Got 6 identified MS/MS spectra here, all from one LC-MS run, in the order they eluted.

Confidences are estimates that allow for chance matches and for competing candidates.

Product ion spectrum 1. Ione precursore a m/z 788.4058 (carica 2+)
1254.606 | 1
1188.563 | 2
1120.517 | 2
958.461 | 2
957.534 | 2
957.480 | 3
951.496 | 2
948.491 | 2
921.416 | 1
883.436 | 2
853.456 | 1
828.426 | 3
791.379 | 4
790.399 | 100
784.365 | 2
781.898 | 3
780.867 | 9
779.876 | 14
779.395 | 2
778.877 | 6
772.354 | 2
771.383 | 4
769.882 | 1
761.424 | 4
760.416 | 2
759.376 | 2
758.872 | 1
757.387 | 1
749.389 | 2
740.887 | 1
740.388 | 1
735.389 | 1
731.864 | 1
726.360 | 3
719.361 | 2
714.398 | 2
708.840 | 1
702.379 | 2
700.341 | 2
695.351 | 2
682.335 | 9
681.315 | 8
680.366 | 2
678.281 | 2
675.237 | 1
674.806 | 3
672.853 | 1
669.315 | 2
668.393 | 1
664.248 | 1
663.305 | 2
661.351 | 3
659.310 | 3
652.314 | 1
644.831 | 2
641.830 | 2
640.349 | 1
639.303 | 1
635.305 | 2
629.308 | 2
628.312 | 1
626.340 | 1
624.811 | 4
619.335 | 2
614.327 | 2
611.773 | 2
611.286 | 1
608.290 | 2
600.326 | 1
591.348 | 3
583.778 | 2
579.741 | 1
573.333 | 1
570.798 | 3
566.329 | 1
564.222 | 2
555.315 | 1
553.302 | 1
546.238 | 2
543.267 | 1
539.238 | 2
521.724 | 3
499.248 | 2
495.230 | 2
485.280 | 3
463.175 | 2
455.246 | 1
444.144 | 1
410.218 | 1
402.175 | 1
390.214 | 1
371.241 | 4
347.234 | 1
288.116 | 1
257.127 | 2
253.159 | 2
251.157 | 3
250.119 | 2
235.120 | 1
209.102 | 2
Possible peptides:
1. LVDKYEANSANPVR [0.90]
Bonds covered: 9 of 13 | Precursor neutral mass: 1574.797 Da
Fragment annotation: 779.876 [parent-NH3^2] | 682.335 [y_12^2] | 371.241 [y_3] | 624.811 [y_11^2] | 591.348 [a_5] | 957.480 [y_9] | 828.426 [y_8] | 485.280 [y_4] | 779.395 [parent-H2O^2] | 1120.517 [y_10] | 619.335 [b_5] | 1188.563 [b_11-NH3] | 731.864 [y_13^2] | 757.387 [y_7] | 410.218 [b_7^2]

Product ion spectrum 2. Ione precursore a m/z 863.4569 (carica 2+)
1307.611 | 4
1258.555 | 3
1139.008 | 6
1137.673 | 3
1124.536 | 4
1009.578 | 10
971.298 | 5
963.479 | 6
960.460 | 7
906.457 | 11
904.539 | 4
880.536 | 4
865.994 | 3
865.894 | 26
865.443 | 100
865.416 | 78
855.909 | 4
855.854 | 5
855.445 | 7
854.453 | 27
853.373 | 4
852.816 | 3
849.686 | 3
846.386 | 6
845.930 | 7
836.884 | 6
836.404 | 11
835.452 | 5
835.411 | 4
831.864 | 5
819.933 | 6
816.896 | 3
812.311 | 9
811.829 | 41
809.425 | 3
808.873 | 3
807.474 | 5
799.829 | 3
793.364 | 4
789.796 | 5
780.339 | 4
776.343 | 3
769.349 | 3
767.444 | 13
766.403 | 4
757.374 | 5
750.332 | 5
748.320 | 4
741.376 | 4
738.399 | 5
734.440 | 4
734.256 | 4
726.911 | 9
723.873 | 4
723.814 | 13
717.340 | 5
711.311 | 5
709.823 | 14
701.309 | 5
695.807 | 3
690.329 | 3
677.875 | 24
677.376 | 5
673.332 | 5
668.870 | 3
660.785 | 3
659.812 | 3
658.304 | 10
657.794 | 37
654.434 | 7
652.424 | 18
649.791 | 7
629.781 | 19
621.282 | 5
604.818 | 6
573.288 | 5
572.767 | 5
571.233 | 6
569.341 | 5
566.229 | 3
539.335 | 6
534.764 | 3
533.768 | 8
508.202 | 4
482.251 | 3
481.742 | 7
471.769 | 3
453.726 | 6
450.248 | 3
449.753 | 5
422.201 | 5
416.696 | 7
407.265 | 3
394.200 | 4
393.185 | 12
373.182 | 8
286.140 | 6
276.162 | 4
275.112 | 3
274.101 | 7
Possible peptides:
1. SGEVSEKEIDLHVKR [0.99]
Bonds covered: 8 of 14 | Precursor neutral mass: 1724.899 Da
Fragment annotation: 854.453 [parent-H2O^2] | 652.424 [y_5] | 767.444 [y_6] | 1009.578 [y_8] | 726.911 [y_12^2] | 274.101 [b_3] | 539.335 [y_4] | 571.233 [b_6-H2O] | 846.386 [b_8] | 677.376 [y_11^2] | 717.340 [b_7] | 569.341 [y_9^2] | 1307.611 [b_12-NH3] | 880.536 [y_7] | 668.870 [y_11-NH3^2] | 1137.673 [y_9]

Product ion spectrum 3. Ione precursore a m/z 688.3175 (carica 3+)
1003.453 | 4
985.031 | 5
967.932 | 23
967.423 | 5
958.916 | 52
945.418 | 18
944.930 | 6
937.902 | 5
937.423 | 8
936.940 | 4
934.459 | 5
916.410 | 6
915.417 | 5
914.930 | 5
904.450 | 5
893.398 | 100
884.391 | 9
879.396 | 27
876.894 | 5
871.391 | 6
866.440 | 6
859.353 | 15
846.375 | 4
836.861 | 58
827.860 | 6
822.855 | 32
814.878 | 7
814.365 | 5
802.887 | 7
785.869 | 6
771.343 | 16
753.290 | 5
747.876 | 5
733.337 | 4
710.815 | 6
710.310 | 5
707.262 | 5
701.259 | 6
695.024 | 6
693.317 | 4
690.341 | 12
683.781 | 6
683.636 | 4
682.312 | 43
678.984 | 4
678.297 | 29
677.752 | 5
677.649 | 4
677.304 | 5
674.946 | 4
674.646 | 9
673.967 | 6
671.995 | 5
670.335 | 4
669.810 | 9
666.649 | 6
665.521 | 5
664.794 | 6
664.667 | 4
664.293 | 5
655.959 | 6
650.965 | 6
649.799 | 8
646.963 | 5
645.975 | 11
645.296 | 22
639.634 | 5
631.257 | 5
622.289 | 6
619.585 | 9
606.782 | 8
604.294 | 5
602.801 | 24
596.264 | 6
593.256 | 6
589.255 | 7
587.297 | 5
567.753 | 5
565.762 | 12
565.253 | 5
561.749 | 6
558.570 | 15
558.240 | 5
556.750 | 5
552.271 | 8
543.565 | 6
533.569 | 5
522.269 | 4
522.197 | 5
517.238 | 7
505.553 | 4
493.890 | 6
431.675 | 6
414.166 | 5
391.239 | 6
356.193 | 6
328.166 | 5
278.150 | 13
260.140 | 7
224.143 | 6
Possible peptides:
1. ESNENRENRPEWMIMK [0.90]
Bonds covered: 7 of 15 | Precursor neutral mass: 2061.931 Da
Fragment annotation: 893.398 [b_14^2] | 836.861 [b_13^2] | 958.916 [b_15^2] | 682.312 [parent-H2O^3] | 678.297 [b_11^2] | 602.801 [y_9^2] | 771.343 [b_12^2] | 859.353 [b_7] | 278.150 [y_2] | 884.391 [b_14-H2O^2] | 260.140 [y_2-H2O] | 391.239 [y_3] | 827.860 [b_13-H2O^2] | 565.253 [b_9^2] | 556.750 [b_9-NH3^2] | 914.930 [y_14-H2O^2] | 934.459 [y_7] | 915.417 [y_14-NH3^2] | 522.269 [y_4]

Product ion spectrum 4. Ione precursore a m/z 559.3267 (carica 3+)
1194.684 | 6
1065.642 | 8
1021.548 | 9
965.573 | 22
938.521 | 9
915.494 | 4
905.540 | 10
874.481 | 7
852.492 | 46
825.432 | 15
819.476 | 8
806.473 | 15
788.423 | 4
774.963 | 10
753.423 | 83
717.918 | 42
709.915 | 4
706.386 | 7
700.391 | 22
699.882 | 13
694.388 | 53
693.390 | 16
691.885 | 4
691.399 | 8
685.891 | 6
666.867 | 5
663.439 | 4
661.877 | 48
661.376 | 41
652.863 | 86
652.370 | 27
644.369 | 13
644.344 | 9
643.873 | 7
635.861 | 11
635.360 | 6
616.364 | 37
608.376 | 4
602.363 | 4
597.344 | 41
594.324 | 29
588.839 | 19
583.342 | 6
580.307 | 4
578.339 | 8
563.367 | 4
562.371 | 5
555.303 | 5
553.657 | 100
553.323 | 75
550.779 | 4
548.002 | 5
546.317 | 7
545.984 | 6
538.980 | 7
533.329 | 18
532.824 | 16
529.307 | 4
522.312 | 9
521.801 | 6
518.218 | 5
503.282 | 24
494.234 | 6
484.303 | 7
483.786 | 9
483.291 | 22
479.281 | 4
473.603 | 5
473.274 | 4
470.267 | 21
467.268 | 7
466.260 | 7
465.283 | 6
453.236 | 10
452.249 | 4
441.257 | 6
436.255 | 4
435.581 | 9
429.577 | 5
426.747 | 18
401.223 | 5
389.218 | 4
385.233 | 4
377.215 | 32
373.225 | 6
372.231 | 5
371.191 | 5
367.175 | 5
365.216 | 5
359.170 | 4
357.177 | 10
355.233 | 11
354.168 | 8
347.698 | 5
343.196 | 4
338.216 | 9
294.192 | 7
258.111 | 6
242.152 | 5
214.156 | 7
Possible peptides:
1. QLLQEVLVHLDQLK [0.99]
Bonds covered: 9 of 13 | Precursor neutral mass: 1674.958 Da
Fragment annotation: 553.657 [parent-NH3^3] | 652.863 [y_11-NH3^2] | 753.423 [y_6] | 553.323 [parent-H2O^3] | 661.877 [y_11^2 iso1] | 852.492 [y_7] | 717.918 [y_12^2] | 597.344 [y_10^2] | 661.376 [y_11^2] | 616.364 [y_5] | 377.215 [y_6^2] | 594.324 [b_5-H2O] | 652.370 [y_11-H2O^2] | 503.282 [y_4] | 483.291 [b_4] | 965.573 [y_8] | 588.839 [y_10-NH3^2] | 426.747 [y_7^2] | 533.329 [y_9^2 iso1] | 532.824 [y_9^2] | 693.390 [b_6-H2O] | 806.473 [b_7-H2O] | 699.882 [b_12-H2O^2] | 355.233 [b_3] | 635.861 [b_11-H2O^2] | 905.540 [b_8-H2O] | 357.177 [internal QEV] | 466.260 [b_4-NH3] | 214.156 [a_2] | 494.234 [internal HLDQ] | 521.801 [b_9-H2O^2] | 465.283 [b_4-H2O] | 371.191 [internal LQE] | 242.152 [b_2]

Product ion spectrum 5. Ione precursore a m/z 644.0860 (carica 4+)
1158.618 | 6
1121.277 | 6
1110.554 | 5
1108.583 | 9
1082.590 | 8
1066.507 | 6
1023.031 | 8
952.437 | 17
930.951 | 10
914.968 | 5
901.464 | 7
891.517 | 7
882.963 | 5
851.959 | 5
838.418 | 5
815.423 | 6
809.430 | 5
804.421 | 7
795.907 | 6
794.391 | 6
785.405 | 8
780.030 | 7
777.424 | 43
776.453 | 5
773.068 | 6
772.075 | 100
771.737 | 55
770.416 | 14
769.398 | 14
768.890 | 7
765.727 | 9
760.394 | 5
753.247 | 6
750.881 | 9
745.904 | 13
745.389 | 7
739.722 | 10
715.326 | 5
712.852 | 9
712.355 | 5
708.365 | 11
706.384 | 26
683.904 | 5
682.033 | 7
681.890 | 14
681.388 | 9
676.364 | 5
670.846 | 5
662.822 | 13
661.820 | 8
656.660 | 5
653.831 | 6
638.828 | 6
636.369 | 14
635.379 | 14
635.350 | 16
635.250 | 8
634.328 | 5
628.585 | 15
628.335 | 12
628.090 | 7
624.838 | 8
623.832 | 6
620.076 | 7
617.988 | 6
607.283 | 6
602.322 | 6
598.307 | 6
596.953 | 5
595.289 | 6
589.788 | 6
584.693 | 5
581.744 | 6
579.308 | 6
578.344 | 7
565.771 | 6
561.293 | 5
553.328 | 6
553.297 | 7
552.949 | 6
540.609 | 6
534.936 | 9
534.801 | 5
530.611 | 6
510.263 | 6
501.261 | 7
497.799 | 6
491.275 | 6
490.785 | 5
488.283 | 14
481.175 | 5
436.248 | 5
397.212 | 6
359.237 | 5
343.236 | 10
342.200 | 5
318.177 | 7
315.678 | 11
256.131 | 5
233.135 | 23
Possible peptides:
1. M[Oxidation]IPTASHTLEDIKETLAAFEAIR [0.90]
Bonds covered: 10 of 22 | Precursor neutral mass: 2572.315 Da
Fragment annotation: 772.075 [y_21^3 iso1] | 771.737 [y_21^3] | 777.424 [y_7] | 706.384 [y_6] | 635.350 [y_5] | 488.283 [y_4] | 681.890 [y_12^2 iso1] | 681.388 [y_12^2] | 1108.583 [y_20^2] | 553.297 [b_6-CH4SO] | 318.177 [y_5^2] | 682.033 [y_18^3] | 359.237 [y_3] | 809.430 [y_22^3] | 760.394 [y_7-NH3]

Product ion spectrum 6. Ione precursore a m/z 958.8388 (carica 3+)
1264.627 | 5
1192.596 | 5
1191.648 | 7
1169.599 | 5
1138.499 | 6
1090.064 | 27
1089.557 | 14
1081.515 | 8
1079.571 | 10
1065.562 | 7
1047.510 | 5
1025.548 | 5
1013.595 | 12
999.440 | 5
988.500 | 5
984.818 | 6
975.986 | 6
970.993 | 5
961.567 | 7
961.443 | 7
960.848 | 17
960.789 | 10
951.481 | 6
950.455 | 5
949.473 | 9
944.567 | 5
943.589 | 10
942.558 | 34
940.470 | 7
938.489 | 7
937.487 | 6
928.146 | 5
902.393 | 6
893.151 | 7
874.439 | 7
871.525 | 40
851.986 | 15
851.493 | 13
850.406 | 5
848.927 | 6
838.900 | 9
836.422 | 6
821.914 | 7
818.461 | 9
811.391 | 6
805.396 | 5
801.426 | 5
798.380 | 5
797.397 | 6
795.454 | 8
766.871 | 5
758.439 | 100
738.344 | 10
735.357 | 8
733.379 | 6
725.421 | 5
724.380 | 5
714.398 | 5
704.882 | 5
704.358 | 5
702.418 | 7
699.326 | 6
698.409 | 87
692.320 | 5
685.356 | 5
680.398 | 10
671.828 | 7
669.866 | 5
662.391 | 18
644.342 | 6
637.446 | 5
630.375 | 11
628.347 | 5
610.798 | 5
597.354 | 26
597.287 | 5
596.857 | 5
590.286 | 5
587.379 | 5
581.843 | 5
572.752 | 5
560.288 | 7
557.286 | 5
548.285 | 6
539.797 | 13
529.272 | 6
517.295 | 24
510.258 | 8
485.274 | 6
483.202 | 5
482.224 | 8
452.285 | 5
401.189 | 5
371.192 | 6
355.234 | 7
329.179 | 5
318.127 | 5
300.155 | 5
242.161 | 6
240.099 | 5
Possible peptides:
1. LLQLETPPDAIFSSSDFAALGAIQELK [0.90]
Bonds covered: 11 of 26 | Precursor neutral mass: 2873.495 Da
Fragment annotation: 758.439 [y_7] | 698.409 [b_6] | 871.525 [y_8] | 942.558 [y_9] | 597.354 [b_5] | 517.295 [y_4] | 1013.595 [y_10] | 630.375 [y_5] | 680.398 [b_6-H2O] | 795.454 [b_7] | 355.234 [b_3] | 1191.648 [b_11] | 371.192 [internal QLE] | 300.155 [internal DAI]

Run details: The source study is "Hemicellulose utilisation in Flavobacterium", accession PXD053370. Species sampled: Flavobacterium sp. F52. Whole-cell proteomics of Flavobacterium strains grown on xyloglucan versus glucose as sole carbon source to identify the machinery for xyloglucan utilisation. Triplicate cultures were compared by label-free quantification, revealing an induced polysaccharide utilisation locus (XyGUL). enzyme=trypsin. Data were collected on Orbitrap Fusion.